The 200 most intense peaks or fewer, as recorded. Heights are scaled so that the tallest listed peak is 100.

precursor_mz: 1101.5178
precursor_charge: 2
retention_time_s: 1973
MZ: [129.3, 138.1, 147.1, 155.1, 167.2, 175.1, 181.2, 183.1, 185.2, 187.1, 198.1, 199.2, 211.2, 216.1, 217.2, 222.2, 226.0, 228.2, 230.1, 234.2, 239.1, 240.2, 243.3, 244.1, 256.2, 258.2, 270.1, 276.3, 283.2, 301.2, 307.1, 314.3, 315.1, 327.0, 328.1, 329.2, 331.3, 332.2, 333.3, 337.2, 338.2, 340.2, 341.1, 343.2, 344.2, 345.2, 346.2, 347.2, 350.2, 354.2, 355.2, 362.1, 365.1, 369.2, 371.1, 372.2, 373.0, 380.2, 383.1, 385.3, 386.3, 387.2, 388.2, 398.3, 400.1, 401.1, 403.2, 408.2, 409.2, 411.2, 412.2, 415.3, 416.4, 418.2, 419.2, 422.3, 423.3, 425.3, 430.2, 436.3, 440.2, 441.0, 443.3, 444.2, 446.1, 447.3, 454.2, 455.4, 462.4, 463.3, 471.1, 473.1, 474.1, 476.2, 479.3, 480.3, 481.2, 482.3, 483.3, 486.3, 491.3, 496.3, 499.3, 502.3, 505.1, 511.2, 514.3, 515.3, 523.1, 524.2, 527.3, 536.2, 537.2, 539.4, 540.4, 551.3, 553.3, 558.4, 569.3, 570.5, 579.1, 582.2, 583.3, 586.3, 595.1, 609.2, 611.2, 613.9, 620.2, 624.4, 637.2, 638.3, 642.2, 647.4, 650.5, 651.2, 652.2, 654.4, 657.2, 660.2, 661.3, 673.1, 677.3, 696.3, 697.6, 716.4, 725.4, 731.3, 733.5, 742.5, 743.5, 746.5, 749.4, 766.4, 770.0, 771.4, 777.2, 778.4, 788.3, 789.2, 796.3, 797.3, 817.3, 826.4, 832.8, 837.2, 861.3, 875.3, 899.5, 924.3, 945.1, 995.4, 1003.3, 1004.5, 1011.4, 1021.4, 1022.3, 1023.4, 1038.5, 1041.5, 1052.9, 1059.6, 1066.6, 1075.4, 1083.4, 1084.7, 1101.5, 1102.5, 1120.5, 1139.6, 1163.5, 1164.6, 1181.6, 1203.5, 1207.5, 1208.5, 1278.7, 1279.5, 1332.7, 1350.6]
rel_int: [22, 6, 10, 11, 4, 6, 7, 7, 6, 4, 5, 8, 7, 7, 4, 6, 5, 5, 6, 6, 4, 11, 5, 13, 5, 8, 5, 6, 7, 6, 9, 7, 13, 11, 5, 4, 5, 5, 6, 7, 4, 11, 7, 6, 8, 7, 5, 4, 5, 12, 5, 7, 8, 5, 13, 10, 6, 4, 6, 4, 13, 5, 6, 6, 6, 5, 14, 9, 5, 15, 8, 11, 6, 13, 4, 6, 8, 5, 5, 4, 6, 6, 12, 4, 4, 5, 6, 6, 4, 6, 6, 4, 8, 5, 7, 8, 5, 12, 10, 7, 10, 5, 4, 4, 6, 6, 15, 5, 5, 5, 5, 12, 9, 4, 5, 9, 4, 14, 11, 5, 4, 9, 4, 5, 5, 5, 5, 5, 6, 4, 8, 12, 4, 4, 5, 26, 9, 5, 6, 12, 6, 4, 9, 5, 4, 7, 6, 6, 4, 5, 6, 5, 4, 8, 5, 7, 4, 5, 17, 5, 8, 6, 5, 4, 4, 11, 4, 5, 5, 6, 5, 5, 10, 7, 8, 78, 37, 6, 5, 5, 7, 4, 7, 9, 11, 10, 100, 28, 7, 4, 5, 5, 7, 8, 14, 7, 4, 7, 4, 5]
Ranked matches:
1. KQDAAPLEAASVPSADC[+57.0215]EQSK | very strong, 99%
PTMs: carbamidomethylation on C17; Calculated monoisotopic mass: 2201.0270 Da; Precursor mass error: -2.7 ppm; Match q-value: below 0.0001; Organism: Homo sapiens; Residues whose order the peaks leave open: K1-D3, L7-A10, S14-A15
Annotated peaks: 147.1 [y1] | 234.2 [y2] | 362.1 [y3] | 491.3 [y4] | 651.2 [y5] | 766.4 [y6] | 924.3 [y8] | 1021.4 [y9] | 1120.5 [y10] | 1207.5 [y11] | 796.3 [y15^2+] | 372.2 [b3] | 443.3 [b4] | 514.3 [b5] | 1181.6 [b12] | 216.1 [y2-H2O] | 239.1 [b2-H2O] | 240.2 [b2-NH3] | 354.2 [b3-H2O] | 425.3 [b4-H2O] | 496.3 [b5-H2O] | 415.3 [a4] | 486.3 [a5] | 344.2 [a3 or y3-H2O] | 444.2 [b4 M+1] | 515.3 [b5 M+1] | 652.2 [y5 M+1] | 1022.3 [y9 M+1] | 1208.5 [y11 M+1]

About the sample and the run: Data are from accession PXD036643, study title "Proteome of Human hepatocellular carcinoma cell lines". The sample derives from Homo sapiens. Proteomic profiling of nine commonly used hepatocellular carcinoma cell lines, with each cell line's digest fractionated by high-pH reversed-phase chromatography into six fractions and analysed by data-dependent LC-MS/MS. The aim is a proteome overview of the cell lines and a spectral library for DIA quantification. The runs here are the six fractions of one replicate of the HCCLM3 cell line. Sample conditions: run type: fraction series; strain: HCCLM3; material: cultured cells; health: hepatocellular carcinoma; medium: DMEM with 10% fetal bovine serum; extract: whole-cell lysate tryptic peptides, high-pH reversed-phase fractionated; fraction: 1. The digestion used trypsin. The peptide ions were fragmented by HCD; the mass spectrometer was Q Exactive HF. The fragment scans are low resolution (about ±0.5 m/z).